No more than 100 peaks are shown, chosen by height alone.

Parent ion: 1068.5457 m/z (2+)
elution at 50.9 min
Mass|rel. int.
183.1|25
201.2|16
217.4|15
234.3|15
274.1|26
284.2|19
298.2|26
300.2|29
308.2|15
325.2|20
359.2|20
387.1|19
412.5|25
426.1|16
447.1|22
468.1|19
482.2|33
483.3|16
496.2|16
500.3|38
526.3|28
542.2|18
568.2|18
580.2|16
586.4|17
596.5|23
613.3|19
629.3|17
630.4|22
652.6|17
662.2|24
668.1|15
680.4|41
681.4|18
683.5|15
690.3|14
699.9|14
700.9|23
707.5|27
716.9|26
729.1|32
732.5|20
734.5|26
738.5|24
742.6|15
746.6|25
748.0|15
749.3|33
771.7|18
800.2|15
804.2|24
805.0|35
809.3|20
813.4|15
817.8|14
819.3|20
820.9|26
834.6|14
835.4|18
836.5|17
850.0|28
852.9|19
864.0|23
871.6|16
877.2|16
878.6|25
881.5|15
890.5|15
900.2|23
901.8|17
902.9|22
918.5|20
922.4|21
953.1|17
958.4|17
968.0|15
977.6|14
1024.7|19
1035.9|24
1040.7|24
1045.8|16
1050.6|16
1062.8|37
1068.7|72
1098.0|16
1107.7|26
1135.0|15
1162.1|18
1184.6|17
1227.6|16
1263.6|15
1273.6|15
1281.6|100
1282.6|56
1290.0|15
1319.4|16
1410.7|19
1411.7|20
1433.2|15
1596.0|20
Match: SDALLLLEPSGPGAEAFYTGK
Reliability: firm, 99%
Also possible: none
Intensity explained: 18% | Bond coverage: 8 of 20 | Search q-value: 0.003 | Taxon: Ruminiclostridium cellulolyticum | Measured neutral mass: 2135.077 Da
Matched peaks: 1281.6 y13, 1282.6 y13 isotope, 500.3 b5, 482.2 b5-H2O, 274.1 b3, 1411.7 y14 isotope, 359.2 a4, 387.1 b4, 468.1 y4, 613.3 b6, 1410.7 y14, 1184.6 y12, 1263.6 y13-H2O

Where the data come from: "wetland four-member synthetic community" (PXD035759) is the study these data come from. Cell pellets lysed in SDS/DTT buffer at 60 °C, TCA/acetone precipitation, filter-aided sample preparation with Trypsin/LysC digestion; 2D-LC-MS/MS, label-free, on an Orbitrap instrument. Sample details: organism: Ruminiclostridium cellulolyticum + Desulfovibrio vulgaris + Methanospirillum hungatei + Methanosaeta concilii; strain: H10 + Hildenborough + JF-1 + GP6; material: cells (quad-culture cell pellet); medium: modified VM medium with 10 g/L cellulose. Cleaved with trypsin. Measured on LTQ Orbitrap Elite (HCD). Fragment tolerance: 0.5 m/z.